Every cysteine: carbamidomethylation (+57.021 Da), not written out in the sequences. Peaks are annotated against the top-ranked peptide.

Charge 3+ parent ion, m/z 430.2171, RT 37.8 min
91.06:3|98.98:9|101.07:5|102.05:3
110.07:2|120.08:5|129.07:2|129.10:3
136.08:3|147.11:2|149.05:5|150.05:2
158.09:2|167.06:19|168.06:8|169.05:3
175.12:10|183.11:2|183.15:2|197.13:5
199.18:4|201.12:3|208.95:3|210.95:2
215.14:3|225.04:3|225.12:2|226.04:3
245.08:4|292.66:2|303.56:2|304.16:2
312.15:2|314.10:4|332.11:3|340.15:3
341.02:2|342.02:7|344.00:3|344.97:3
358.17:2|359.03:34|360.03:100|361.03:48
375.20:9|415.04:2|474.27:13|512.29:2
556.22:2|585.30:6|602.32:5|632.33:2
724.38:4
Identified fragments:
175.12  y(1)
304.16  y(2)
375.20  y(3)
474.27  y(4)
602.32  y(5)
358.17  b(3)
158.09  y(1)-NH3
585.30  y(5)-NH3
292.66  y(5)-H2O++
225.12  b(2)-H2O
340.15  b(3)-H2O
556.22  b(5)-H2O
102.05  a(1)
215.14  a(2)
101.07  imm(Q)
Putative peptide: ELDESLQVAER - 0.99
Modifications: none; Elemental formula: C53H89N15O22; Theoretical neutral mass: 1287.6307 Da; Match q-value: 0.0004; From protein: Clusterin (CLU, P10909); Location: 326-336; Organism: Homo sapiens; Residues whose order the peaks leave open: E1-D3, E4-L6

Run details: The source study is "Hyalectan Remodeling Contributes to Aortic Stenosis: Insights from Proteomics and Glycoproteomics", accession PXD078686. The analysed material came from Homo sapiens. The sample: material: aortic valve leaflet; extract: 4 M guanidine hydrochloride extract (core matrisome), deglycosylated. Proteolytic enzyme: trypsin. Tandem mass spectra were obtained on Q Exactive HF by means of HCD fragmentation.